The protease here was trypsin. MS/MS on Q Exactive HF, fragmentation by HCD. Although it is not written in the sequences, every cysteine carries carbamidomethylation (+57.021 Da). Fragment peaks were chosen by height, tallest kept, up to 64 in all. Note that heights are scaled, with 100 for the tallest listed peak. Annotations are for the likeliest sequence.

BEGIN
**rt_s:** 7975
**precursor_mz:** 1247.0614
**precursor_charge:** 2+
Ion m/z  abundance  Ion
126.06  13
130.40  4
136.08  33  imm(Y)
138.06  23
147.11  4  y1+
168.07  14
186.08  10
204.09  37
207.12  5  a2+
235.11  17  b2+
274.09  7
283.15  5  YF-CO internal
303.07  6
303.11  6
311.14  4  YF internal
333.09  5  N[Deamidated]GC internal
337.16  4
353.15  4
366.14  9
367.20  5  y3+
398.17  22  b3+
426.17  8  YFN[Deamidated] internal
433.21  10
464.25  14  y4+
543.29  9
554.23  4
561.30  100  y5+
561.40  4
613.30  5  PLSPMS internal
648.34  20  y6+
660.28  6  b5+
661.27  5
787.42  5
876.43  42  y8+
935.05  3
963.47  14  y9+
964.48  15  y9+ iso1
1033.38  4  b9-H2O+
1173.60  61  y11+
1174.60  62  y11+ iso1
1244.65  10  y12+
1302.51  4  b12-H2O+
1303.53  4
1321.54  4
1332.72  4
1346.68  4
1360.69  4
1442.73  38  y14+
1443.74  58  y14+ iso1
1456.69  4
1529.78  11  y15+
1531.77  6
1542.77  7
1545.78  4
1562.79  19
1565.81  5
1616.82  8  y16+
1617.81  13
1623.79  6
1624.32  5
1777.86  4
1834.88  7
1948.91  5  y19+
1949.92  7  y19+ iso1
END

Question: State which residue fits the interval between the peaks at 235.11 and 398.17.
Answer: Gap 163.06: tyrosine (Y), residue mass 163.06.

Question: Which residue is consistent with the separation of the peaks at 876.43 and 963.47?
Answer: A difference of 87.04 is observed; it matches serine (S), residue mass 87.03.

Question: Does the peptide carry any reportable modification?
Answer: Yes. Present: deamidation on N5.

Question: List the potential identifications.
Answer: YAYFN[Deamidated]GCSSPTAPLSPMSPPGYK, 98%

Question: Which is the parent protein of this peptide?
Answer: Gap junction alpha-1 protein (GJA1, P17302), residues 265 to 287.

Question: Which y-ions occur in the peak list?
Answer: y1, y3, y4, y5, y6, y8, y9, y11, y12, y14, y15, y16 and y19.